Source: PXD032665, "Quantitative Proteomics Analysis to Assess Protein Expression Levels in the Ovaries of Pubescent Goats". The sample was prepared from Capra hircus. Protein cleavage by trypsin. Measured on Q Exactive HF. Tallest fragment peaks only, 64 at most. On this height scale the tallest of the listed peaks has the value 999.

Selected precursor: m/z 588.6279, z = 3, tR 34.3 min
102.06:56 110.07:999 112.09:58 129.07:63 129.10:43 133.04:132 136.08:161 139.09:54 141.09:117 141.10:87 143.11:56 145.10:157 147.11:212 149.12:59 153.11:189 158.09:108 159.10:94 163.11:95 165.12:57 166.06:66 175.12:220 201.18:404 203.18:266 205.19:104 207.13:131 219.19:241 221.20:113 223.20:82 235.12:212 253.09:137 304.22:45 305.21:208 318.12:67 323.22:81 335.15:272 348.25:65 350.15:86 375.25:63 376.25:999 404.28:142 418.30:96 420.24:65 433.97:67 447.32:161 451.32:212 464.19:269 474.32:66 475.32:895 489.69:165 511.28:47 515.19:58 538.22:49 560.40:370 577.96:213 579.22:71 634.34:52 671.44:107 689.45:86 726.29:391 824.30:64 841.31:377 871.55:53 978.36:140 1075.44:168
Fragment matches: 175.12 -> y1 +R; 335.15 -> y2 +C[+57.0215]; 464.19 -> y3 +E; 579.22 -> y4 +D; 726.29 -> y5 +F; 841.31 -> y6 +D; 978.36 -> y7 +H; 489.69 -> y7++; 1075.44 -> y8 +P; 538.22 -> y8++; 376.25 -> b1 +[+304.2054]-A; 475.32 -> b2 +V; 689.45 -> b4 +IT; 158.09 -> y1-NH3; 318.12 -> y2-NH3; 824.30 -> y6-NH3; 671.44 -> b4-H2O; 348.25 -> a1; 447.32 -> a2; 560.40 -> a3; 207.13 -> PH-CO internal; 235.12 -> PH internal; 253.09 -> HD internal; 350.15 -> PHD internal; 515.19 -> HDFD internal; 102.06 -> imm E; 110.07 -> imm H; 112.09 -> imm R-NH3; 133.04 -> imm C(cam)
First choice: [+304.2054]-AVITPHDFDEC[+57.0215]R, probability 99%
Modifications: an iTRAQ 8-plex tag on the N-terminus and carbamidomethylation on C11
Theoretical neutral mass: 1762.8615 Da
Precursor error: +0.2 ppm
Backbone bonds with an ion: 10 of 11
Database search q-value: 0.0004